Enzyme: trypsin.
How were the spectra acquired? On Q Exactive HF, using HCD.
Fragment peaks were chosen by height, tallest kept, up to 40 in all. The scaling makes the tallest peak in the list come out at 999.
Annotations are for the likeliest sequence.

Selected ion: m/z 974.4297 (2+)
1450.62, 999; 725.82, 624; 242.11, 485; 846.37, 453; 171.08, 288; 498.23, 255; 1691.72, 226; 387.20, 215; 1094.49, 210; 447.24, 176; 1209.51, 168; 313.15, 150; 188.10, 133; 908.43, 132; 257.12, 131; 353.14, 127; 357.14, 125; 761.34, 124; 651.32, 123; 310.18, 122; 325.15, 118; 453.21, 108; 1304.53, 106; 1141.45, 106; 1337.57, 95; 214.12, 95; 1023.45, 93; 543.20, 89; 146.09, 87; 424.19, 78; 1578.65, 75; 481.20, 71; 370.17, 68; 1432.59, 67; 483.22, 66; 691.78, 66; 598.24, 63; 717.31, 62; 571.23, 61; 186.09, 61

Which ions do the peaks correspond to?
y2 +YK (310.18); y3 +H (447.24); y5 +GF (651.32); y7 +EQ (908.43); y8 +D (1023.45); y9 +A (1094.49); y10 +D (1209.51); y12 +GA (1337.57); y13 +P(+15.99) (1450.62); y13^2 (725.82); y14^2 +A (761.34); y16 +P(+15.99)G (1691.72); y16^2 (846.37); b3 +AGQ (257.12); b4 +P(+15.99) (370.17); b6 +GA (498.23); y13-NH3^2 (717.31); b4-NH3 (353.14); b6-NH3 (481.20); internal P(+15.99)G (171.08); internal GQ (186.09); internal QP(+15.99)-CO (214.12); internal QP(+15.99) (242.11); internal AP(+15.99)GA (313.15); internal P(+15.99)GAD (357.14); internal P(+15.99)GAP(+15.99)GA (483.22); internal P(+15.99)GADAD (543.20)

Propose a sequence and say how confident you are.
1. AGQP(+15.99)GAP(+15.99)GADADEQGFHYK, probability 0.90